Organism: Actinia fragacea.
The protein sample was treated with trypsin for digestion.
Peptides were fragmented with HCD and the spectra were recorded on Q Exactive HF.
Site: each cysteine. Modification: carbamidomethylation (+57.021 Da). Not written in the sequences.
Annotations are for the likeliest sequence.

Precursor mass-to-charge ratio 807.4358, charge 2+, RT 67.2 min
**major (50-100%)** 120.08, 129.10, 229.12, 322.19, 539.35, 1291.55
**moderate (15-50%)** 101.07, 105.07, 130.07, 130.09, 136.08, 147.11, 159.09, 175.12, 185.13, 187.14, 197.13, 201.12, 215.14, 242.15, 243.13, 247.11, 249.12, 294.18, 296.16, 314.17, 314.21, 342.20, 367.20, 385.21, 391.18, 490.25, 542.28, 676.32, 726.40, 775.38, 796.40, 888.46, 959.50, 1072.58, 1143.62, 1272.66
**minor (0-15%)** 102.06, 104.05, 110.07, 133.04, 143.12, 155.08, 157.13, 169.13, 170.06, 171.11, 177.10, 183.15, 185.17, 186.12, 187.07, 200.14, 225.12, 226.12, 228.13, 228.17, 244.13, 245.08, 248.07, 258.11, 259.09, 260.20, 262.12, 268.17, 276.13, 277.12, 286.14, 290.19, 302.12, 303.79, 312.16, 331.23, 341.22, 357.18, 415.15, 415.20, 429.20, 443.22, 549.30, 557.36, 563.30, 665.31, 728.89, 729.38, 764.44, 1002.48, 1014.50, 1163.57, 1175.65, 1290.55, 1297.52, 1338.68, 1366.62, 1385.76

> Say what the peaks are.
y3 (391.18); y4 (490.25); y6 (676.32); y7 (775.38); y8 (888.46); y9 (959.50); y10 (1072.58); y11 (1143.62); y12 (1272.66); y13 (1385.76); b2 (229.12); b3 (342.20); b5 (542.28); b7 (726.40); y2-H2O (245.08); a2 (201.12); a3 (314.21); internal VGE (286.14); internal IEA-H2O (296.16); internal IEA (314.17); internal AIVG (341.22); internal EAIA (385.21); internal EIEA (443.22); imm(E) (102.06)

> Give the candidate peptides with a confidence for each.
VEIEAIAIVGEVKDE
Match confidence: secure
Not ruled out: none close

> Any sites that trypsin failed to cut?
The enzyme failed to cut after K13, giving a count of 1.

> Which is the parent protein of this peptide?
2-iminobutanoate/2-iminopropanoate deaminase-like isoform X2 (LOC116288938, A0A6P8HGF7, Actinia tenebrosa), residues 129 to 143.

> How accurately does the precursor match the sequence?
A theoretical m/z of 807.4353 puts the error at +0.7 ppm.

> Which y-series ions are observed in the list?
y3, y4, y6, y7, y8, y9, y10, y11, y12 and y13.